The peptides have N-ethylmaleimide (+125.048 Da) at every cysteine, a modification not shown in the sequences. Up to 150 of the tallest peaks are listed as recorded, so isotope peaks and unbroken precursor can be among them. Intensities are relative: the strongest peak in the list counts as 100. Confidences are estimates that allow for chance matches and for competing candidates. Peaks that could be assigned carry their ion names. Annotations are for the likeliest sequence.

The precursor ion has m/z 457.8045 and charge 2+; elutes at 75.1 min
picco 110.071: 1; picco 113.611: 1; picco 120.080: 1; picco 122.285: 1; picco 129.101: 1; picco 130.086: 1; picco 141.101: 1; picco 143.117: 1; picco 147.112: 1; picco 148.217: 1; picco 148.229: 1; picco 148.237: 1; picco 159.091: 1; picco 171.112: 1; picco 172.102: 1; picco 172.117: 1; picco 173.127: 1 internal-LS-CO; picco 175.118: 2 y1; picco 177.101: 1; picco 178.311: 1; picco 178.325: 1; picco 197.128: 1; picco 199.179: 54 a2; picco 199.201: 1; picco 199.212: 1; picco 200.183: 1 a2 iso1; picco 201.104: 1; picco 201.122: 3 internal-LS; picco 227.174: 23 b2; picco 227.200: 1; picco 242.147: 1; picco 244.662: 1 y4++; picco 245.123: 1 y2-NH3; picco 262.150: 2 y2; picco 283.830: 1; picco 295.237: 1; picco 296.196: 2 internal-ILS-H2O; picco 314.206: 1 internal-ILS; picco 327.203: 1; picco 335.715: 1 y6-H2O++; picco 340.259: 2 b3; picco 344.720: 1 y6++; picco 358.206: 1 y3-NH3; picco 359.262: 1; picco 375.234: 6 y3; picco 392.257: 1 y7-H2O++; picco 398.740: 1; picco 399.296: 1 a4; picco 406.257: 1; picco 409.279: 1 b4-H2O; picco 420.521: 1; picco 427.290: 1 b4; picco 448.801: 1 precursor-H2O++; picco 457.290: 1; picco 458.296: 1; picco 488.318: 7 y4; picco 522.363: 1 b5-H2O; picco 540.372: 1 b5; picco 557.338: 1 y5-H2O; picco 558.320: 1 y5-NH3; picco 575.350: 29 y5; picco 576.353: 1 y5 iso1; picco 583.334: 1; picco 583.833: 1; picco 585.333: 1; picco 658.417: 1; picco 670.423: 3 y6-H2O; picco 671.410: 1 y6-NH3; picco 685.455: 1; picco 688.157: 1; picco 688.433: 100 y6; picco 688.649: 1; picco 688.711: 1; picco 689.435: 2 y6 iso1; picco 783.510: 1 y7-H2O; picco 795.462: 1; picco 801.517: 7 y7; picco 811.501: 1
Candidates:
1. LILSLLSR (prob. 99%)
Precursor mass error: -1.8 ppm | Intensity explained: 93% | Bonds covered: 7 of 7 | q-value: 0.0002

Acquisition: Organisms in this study: Yarrowia lipolytica and Rhodotorula toruloides. Experimental condition: strain: IFO0880; material: cells; method: label-free data-dependent acquisition, Orbitrap Fusion Lumos. Enzyme used for proteolysis: trypsin. Frag. method: HCD.